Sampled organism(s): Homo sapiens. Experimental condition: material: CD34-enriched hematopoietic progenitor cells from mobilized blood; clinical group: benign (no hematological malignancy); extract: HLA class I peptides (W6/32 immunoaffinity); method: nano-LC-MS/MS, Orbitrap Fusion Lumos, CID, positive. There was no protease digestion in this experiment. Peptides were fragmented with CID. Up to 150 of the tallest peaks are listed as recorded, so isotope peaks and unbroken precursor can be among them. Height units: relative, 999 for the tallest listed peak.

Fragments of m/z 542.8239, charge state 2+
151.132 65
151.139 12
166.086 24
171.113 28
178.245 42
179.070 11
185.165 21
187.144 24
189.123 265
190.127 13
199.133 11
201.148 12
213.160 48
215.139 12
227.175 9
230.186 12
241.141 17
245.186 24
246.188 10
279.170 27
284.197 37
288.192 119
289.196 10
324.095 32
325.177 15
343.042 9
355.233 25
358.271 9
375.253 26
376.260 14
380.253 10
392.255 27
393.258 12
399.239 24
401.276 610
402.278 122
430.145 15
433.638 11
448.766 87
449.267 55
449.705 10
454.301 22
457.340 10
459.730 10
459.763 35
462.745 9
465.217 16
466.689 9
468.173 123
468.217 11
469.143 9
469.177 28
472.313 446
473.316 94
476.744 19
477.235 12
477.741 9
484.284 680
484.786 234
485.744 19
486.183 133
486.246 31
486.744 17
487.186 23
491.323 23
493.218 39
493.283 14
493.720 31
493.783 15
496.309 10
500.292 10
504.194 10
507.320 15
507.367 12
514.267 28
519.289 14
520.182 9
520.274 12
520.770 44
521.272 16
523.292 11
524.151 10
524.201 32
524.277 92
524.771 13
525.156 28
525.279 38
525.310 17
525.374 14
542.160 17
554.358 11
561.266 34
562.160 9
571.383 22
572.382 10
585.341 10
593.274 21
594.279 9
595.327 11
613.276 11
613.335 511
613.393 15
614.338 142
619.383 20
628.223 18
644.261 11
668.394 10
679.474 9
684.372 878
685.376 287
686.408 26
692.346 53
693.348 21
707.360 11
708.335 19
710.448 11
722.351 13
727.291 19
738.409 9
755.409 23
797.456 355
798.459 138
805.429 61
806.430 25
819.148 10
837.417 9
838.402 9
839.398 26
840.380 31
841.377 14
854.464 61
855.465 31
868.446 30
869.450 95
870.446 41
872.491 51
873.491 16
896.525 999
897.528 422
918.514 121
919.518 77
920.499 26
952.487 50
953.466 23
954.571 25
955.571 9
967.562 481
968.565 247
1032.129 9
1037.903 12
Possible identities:
- VLWDVALVAV: 0.99
Modifications: none
Calculated mass: 1083.6328 Da
Precursor mass error: +0.4 ppm
Explained intensity: 63%
Bond coverage: 8 of 9
Protein match: Platelet glycoprotein IX (GP9, P14770)
Location: 148-157
Taxon: Homo sapiens
Measured neutral mass: 1083.633 Da
Order not fixed by the main ion series: V1-L2
Assigned peaks: 189.123 [y2]; 288.192 [y3]; 401.276 [y4]; 472.313 [y5]; 571.383 [y6]; 686.408 [y7]; 872.491 [y8]; 213.160 [b2]; 399.239 [b3]; 514.267 [b4]; 613.335 [b5]; 684.372 [b6]; 797.456 [b7]; 896.525 [b8]; 967.562 [b9]; 171.113 [y2-H2O]; 668.394 [y7-H2O]; 595.327 [b5-H2O]; 185.165 [a2]; 585.341 [a5]; 284.197 [int. VAL]; 355.233 [int. ALVA]; 190.127 [y2 iso1]; 289.196 [y3 iso1]; 402.278 [y4 iso1]; 473.316 [y5 iso1]; 572.382 [y6 iso1]; 614.338 [b5 iso1]; 685.376 [b6 iso1]; 798.459 [b7 iso1]; 873.491 [y8 iso1]; 897.528 [b8 iso1]; 968.565 [b9 iso1]